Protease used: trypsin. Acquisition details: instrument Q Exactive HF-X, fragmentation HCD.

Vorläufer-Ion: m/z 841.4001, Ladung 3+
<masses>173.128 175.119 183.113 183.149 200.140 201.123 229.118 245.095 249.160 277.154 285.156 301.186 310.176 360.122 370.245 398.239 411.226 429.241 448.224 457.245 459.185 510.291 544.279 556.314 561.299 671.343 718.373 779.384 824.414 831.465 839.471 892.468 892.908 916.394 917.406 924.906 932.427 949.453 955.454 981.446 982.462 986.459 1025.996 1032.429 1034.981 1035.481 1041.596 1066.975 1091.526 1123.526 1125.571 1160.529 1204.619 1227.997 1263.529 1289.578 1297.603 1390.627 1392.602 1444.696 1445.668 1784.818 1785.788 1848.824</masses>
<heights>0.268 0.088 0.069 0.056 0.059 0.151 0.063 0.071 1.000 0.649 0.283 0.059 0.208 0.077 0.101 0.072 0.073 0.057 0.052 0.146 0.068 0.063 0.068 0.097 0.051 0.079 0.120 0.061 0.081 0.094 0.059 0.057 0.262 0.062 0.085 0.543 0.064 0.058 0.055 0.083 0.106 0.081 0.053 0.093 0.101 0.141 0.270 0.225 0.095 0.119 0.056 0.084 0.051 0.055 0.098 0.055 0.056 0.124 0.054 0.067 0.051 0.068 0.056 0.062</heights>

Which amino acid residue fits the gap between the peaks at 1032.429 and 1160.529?
The gap amounts to 128.100; the matching residue is lysine (K) at residue mass 128.095.

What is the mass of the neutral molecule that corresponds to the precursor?
Neutral mass: 2521.178 Da; formula: (m/z − 1.00728) × 3.

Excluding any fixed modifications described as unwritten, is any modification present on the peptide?
Yes. Modification(s): oxidation on M8.

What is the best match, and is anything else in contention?
IYIGNLPM(+15.99)DVTEKDMDDVFYK
Chance of being right: 99%

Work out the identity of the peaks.
a_2 at 249.160, b_2 at 277.154, y_15^2 at 924.906, int IGN at 285.156, int VT-CO at 173.128, y_15-CH4SO^2 at 892.908, y_18^2 at 1066.975, y_2 at 310.176, int VT at 201.123, y_3 at 457.245, y_18-CH4SO^2 isotope at 1035.481, y_11 at 1390.627, y_19^2 at 1123.526, y_18-CH4SO^2 at 1034.981, y_4 at 556.314, y_19-CH4SO^2 at 1091.526, y_8 at 1032.429, y_7 at 917.406, y_9 at 1160.529, y_16^2 at 981.446, y_5 at 671.343, int PM(+15.99)D at 360.122, int IGNL at 398.239, int PM(+15.99) at 245.095, int VT-H2O at 183.113, b_5-NH3 at 544.279, y_15 at 1848.824, y_15-NH3^2 at 916.394, y_16-CH4SO^2 at 949.453, b_4-H2O at 429.241, y_10 at 1289.578, b_5 at 561.299